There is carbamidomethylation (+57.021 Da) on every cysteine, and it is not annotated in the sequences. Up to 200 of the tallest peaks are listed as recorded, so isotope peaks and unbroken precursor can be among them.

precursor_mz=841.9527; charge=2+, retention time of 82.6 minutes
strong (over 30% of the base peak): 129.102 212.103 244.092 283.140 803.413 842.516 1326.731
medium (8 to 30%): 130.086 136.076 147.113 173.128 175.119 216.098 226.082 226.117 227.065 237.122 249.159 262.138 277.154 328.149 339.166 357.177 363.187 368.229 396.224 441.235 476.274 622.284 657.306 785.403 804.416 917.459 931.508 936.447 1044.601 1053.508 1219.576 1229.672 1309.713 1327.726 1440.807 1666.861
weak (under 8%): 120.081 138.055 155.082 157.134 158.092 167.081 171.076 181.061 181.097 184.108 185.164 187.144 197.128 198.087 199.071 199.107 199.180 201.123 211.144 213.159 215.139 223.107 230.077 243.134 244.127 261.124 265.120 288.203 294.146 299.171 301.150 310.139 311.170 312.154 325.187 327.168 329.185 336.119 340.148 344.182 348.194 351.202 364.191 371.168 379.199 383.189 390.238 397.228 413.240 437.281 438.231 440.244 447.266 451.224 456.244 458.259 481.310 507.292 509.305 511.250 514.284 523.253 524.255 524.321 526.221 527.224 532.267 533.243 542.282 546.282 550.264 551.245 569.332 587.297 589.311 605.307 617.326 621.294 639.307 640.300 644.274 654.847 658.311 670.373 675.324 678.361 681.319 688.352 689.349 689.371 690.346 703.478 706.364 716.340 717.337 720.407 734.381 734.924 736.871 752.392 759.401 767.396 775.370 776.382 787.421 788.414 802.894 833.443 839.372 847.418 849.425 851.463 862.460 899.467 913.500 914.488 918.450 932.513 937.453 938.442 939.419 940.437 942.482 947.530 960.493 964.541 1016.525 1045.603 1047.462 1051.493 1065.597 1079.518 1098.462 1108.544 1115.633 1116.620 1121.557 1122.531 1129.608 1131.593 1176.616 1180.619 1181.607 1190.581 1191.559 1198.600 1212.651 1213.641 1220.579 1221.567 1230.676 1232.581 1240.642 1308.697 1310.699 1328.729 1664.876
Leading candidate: QDLPNALKPTELTDK (prob. 99%)
Modifications: none; Precursor error: +1.3 ppm; Intensity explained: 63%; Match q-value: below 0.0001; From protein: ADP-ribosylation factor (A0A3Q0KE19); Position in protein: 128-142; Taxon: Schistosoma mansoni; Observed mass: 1681.891 Da
Fragment matches:
147.113	y1
262.138	y2
363.187	y3
476.274	y4
605.307	y5
706.364	y6
803.413	y7
931.508	y8
1044.601	y9
1115.633	y10
1229.672	y11
1326.731	y12
720.407	y13^2
244.092	b2
357.177	b3
639.307	b6
752.392	b7
129.102	y1-H2O
130.086	y1-NH3
244.127	y2-H2O
458.259	y4-H2O
587.297	y5-H2O
688.352	y6-H2O
785.403	y7-H2O
913.500	y8-H2O
914.488	y8-NH3
514.284	y9-NH3^2
1212.651	y11-NH3
1308.697	y12-H2O
1309.713	y12-NH3
226.082	b2-H2O
227.065	b2-NH3
339.166	b3-H2O
340.148	b3-NH3
550.264	b5-H2O
551.245	b5-NH3
621.294	b6-H2O
622.284	b6-NH3
734.381	b7-H2O
862.460	b8-H2O
1190.581	b11-NH3
216.098	a2
329.185	a3
833.443	p-NH3^2
181.097	internal PT-H2O
184.108	internal PN-CO
187.144	internal LT-CO
197.128	internal LT-H2O
199.107	internal PT
211.144	internal LP
212.103	internal PN
215.139	internal LT
243.134	internal EL
283.140	internal PNA
299.171	internal NAL
310.139	internal PTE-H2O
325.187	internal LPN
328.149	internal PTE
344.182	internal TEL
396.224	internal LPNA
441.235	internal PTEL
456.244	internal KPTE
524.321	internal PNALK
542.282	internal PTELT
657.306	internal PTELTD
364.191	y3 iso1
397.228	internal LPNA iso1
658.311	internal PTELTD iso1
804.416	y7 iso1
932.513	y8 iso1
1045.603	y9 iso1
1230.676	y11 iso1
1327.726	y12 iso1
1328.729	y12 iso2

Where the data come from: The analysed material came from Schistosoma mansoni. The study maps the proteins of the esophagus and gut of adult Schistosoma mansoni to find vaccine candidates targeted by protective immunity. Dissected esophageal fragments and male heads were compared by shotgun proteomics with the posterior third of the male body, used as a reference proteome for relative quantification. The sample: material: male posterior third (back end); time: adult, 45 days after mouse infection; sex: male. The digest was prepared with trypsin.